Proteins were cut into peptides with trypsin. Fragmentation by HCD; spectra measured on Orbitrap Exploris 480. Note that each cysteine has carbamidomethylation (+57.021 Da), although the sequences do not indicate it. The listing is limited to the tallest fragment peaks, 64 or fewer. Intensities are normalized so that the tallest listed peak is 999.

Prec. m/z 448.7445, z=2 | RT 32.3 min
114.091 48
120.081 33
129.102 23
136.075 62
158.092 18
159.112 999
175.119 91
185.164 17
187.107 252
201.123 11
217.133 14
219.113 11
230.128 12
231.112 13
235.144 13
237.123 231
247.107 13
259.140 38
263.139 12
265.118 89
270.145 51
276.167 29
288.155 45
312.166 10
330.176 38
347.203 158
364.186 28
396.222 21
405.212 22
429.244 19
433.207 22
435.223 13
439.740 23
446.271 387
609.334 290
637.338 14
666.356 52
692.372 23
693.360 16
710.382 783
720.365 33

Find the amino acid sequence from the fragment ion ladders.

Neutral precursor mass: 895.474 Da, from m/z 448.7445 at charge 2+.

y series, reading in from the C-terminus, initial value water plus a proton (19.018):
y1 175.119: +156.101 = R
y2 276.167: +101.048 = T
y3 347.203: +71.036 = A
y4 446.271: +99.068 = V
y5 609.334: +163.063 = Y
y6 710.382: +101.048 = T
Mass difference, last y ion to MH+: 186.10 = a gap (could be S + V, in either order)

b series, N-terminal end first, starting from the mass of a proton (1.007):
b2 187.107: +186.100 = a gap (could be S + V, in either order)
b3 288.155: +101.048 = T

From these steps alone: <186.100>TYVATR.

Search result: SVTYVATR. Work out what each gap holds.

Gap 186.100 -> SV (186.100)
Whole peptide: calculated 895.476 Da, measured 895.474.

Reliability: secure
Peak identities: 136.075 = immonium Y, 158.092 = y1-NH3, 159.112 = a2, 175.119 = y1, 187.107 = b2, 201.123 = int(VT), 235.144 = int(YV-CO), 237.123 = int(TY-CO), 247.107 = int(TY-H2O), 259.140 = y2-NH3, 263.139 = int(YV), 265.118 = int(TY), 270.145 = b3-H2O, 276.167 = y2, 288.155 = b3, 330.176 = y3-NH3, 347.203 = y3, 364.186 = int(VTY), 396.222 = y7-H2O²⁺, 429.244 = y4-NH3, 433.207 = b4-H2O, 435.223 = int(TYVA), 439.740 = prec-H2O²⁺, 446.271 = y4, 609.334 = y5, 692.372 = y6-H2O, 693.360 = y6-NH3, 710.382 = y6